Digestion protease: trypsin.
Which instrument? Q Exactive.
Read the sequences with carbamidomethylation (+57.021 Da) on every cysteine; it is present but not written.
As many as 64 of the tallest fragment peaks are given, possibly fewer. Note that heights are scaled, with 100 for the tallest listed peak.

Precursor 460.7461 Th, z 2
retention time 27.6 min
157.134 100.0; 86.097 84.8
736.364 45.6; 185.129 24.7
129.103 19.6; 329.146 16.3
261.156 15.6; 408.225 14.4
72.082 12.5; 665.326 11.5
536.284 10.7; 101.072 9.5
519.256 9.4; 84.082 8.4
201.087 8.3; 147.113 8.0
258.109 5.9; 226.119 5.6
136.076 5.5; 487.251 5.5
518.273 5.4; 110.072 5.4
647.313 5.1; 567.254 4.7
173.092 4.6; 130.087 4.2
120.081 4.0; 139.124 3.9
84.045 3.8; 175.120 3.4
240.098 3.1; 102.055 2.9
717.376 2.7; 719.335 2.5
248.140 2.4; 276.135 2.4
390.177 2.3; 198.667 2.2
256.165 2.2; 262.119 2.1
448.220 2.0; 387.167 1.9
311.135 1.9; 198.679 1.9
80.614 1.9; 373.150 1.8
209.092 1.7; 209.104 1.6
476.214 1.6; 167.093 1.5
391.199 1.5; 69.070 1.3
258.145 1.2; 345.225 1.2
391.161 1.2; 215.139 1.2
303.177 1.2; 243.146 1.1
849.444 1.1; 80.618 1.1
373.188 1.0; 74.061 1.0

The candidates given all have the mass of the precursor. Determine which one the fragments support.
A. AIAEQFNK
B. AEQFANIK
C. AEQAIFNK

Best fit: A

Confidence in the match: 99%
Interpreted peaks: y1 at 147.113 | y2 at 261.156 | y3 at 408.225 | y4 at 536.284 | y5 at 665.326 | y6 at 736.364 | y7 at 849.444 | b2 at 185.129 | b3 at 256.165 | y1-H2O at 129.103 | y1-NH3 at 130.087 | y2-H2O at 243.146 | y3-NH3 at 391.199 | y4-H2O at 518.273 | y4-NH3 at 519.256 | y5-H2O at 647.313 | y6-NH3 at 719.335 | a2 at 157.134 | int(AE-CO) at 173.092 | int(AE) at 201.087 | int(EQ-H2O) at 240.098 | int(QF-CO) at 248.140 | int(EQ) at 258.109 | int(FN) at 262.119 | int(QF) at 276.135 | int(AEQ-H2O) at 311.135 | int(AEQ) at 329.146 | int(QFN) at 390.177 | int(AEQF) at 476.214 | immonium E-H2O at 84.045 | immonium K-NH3 at 84.082 | immonium L/I at 86.097 | immonium Q at 101.072 | immonium E at 102.055 | immonium F at 120.081